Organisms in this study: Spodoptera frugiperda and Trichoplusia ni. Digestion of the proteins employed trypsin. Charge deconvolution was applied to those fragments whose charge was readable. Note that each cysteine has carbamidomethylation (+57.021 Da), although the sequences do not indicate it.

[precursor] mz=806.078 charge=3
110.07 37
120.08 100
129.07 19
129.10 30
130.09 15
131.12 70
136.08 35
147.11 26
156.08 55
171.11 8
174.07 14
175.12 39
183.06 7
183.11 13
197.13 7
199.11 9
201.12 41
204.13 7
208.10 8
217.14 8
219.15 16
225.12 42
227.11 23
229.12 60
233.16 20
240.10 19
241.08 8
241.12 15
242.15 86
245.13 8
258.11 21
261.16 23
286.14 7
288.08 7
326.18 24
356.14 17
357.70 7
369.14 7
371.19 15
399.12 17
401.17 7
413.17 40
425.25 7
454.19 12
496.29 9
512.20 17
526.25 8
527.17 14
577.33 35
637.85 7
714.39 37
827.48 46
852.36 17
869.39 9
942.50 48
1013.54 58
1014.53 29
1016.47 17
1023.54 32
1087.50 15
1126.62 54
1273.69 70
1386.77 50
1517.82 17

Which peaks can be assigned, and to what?
y1 at 175.12; y5 at 577.33; y6 at 714.39; y6^2 at 357.70; y7 at 827.48; y8 at 942.50; y9 at 1013.54; y10 at 1126.62; y11 at 1273.69; y12 at 1386.77; y13 at 1517.82; b2 at 242.15; b3 at 371.19; y18-18^2 at 1014.53; b2-17 at 225.12; SL-18 internal at 183.11; SL internal at 201.12; LM-28 internal at 217.14; DL internal at 229.12; IF-28 internal at 233.16; QE-18 internal at 240.10; LM internal at 245.13; QE internal at 258.11; IF internal at 261.16; GDD internal at 288.08; GDDL internal at 401.17; imm. H at 110.07; imm. F at 120.08

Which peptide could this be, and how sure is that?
{"LQEQGDDLMIFIADLHSLTTR": 0.99}

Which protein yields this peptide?
tryptophan--tRNA ligase (LOC126910655, A0A9R0DLN8, Spodoptera frugiperda), residues 76 to 96.

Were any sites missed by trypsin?
There are none.